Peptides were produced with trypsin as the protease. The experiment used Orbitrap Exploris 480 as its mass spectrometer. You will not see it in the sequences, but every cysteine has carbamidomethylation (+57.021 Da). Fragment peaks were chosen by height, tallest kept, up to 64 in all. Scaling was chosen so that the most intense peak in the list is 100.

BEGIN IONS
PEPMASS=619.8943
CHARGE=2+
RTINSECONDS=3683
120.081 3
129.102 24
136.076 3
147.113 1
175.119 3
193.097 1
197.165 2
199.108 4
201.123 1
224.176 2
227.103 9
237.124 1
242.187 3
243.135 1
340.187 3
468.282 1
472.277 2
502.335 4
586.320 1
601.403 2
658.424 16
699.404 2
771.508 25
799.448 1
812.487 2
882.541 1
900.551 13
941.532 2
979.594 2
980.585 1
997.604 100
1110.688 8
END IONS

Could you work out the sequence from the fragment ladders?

The precursor ion (m/z 619.8943, charge 2+) has a neutral mass of 1237.774 Da.

y ions: C-terminus first, starting mass water plus a proton (19.018):
y1 175.119: +156.101 = R
y? 502.335: +327.216 = a gap that this step does not resolve
y? 601.403: +99.068 = V
y? 658.424: +57.021 = G
y? 771.508: +113.084 = L/I
y? 900.551: +129.043 = E
y? 997.604: +97.053 = P
y? 1110.688: +113.084 = L/I
Last y ion to MH+: 128.09 = K

b series, N-terminal residue first, counted from a proton (1.007):
b2 242.187: +241.180 = a gap, perhaps K + L/I
b4 468.282: +226.095 = a gap, perhaps E + P

Result: KLPELGV<gap 327.216>R, incomplete where a mass is shown. I and L are not distinguished.

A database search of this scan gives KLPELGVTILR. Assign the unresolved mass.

327.216 Da is TIL, whose residues add up to 327.216.
Whole peptide: calculated 1237.776 Da, measured 1237.774.

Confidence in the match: 99%
Peak identities:
997.604,y9
771.508,y7
658.424,y6
900.551,y8
227.103,int(PE)
1110.688,y10
502.335,y4
199.108,int(PE-CO)
340.187,int(LPE)
242.187,b2
175.119,y1
979.594,y9-H2O
601.403,y5
224.176,b2-H2O
882.541,y8-H2O
468.282,b4
201.123,int(VT)
243.135,int(EL)
980.585,y9-NH3